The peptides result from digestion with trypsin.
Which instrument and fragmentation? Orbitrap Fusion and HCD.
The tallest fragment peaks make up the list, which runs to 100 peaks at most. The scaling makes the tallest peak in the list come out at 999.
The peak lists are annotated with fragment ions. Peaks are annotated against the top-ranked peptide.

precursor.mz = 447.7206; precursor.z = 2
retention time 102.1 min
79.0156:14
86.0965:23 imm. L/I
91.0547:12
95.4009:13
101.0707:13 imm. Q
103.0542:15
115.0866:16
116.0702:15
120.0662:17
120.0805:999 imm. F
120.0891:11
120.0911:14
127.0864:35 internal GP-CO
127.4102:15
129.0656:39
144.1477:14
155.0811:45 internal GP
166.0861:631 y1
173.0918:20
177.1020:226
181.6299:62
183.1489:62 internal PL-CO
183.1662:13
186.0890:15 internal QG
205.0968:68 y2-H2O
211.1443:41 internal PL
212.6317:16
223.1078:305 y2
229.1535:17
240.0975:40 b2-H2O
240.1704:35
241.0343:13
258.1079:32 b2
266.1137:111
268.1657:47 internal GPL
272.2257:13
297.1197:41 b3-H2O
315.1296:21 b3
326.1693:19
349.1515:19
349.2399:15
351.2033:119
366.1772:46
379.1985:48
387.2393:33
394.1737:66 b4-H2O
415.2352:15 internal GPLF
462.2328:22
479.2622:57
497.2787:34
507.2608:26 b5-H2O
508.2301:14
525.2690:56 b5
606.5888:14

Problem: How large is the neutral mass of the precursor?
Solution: 893.427 Da; that is (m/z − 1.00728) times 2.

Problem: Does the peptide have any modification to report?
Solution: No.

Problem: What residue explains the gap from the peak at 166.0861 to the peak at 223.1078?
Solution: With a residue mass of 57.0215, glycine (G) matches the gap of 57.0217.

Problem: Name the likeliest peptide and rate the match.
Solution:
- EQGPLFGF (confidence 0.95)

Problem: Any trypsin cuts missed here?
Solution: No missed cleavages.

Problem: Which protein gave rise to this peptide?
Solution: Photosystem II 22 kDa protein, chloroplastic (PSBS, Q9XF91), residues 182 to 189 (other genes whose proteins hold it: 1).